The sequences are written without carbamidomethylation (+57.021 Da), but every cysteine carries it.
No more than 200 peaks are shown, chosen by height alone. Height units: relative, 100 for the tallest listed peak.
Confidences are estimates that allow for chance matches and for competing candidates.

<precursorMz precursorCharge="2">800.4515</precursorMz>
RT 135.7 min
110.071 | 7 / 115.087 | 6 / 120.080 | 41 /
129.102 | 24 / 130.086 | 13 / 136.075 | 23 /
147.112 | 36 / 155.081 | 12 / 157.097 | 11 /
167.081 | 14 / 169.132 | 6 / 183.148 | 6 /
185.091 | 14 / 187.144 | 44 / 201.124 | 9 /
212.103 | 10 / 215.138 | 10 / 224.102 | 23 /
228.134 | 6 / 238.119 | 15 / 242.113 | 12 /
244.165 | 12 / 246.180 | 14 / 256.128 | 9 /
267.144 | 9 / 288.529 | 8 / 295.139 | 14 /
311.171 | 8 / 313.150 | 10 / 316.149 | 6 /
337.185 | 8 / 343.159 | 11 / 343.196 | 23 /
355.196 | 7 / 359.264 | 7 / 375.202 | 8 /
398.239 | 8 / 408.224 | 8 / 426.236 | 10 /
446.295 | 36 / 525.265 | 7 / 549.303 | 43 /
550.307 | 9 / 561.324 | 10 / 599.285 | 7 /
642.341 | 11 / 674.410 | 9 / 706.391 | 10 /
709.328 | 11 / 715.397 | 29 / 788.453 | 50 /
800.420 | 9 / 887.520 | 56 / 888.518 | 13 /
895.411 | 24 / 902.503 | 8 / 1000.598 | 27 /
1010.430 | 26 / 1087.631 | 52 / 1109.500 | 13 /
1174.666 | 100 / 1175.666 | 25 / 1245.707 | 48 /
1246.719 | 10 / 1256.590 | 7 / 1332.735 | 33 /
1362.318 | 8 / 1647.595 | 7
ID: LGPSASSLVNLDSLVK
Estimated confidence: 0.99
Close rivals: none close
Mods: none
Formula: C70H122N18O24
Precursor error: +0.3 ppm
Explained intensity: 65%
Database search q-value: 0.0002
Species: Mus musculus
Measured neutral mass: 1598.888 Da
Peptide ends: one end was not made by the enzyme
Order taken from the database: L1-G2
Fragment assignments:
* 1174.666 = y11
* 887.520 = y8
* 1087.631 = y10
* 788.453 = y7
* 1245.707 = y12
* 446.295 = y4
* 147.112 = y1
* 1332.735 = y13
* 715.397 = y14++
* 1000.598 = y9
* 1175.666 = y11 isotope
* 129.102 = y1-H2O
* 224.102 = internal GPS-H2O
* 238.119 = internal PSA-H2O
* 185.091 = internal PS
* 167.081 = internal PS-H2O
* 246.180 = y2
* 130.086 = y1-NH3
* 888.518 = y8 isotope
* 242.113 = internal GPS
* 155.081 = internal GP
* 157.097 = internal PS-CO
* 343.159 = internal NLD
* 561.324 = y5
* 706.391 = y14-H2O++
* 313.150 = internal GPSA
* 1246.719 = y12 isotope
* 426.236 = b5
* 674.410 = y6
* 256.128 = internal PSA
* 201.124 = internal SL
* 398.239 = a5
* 337.185 = b4-H2O
* 408.224 = b5-H2O
* 355.196 = b4
* 359.264 = y3
* 316.149 = internal LDS
* 228.134 = internal NL

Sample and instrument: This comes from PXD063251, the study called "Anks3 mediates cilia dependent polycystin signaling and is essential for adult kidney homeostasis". Taxonomy: Mus musculus. Experimental condition: strain: Pkd1 flox/flox; Pax8rtTA; TetOCre; material: primary kidney cell culture; extract: anti-Anks3 immunoprecipitate, 75 kDa gel band. The digest was prepared with trypsin. The instrument used was Q Exactive Plus.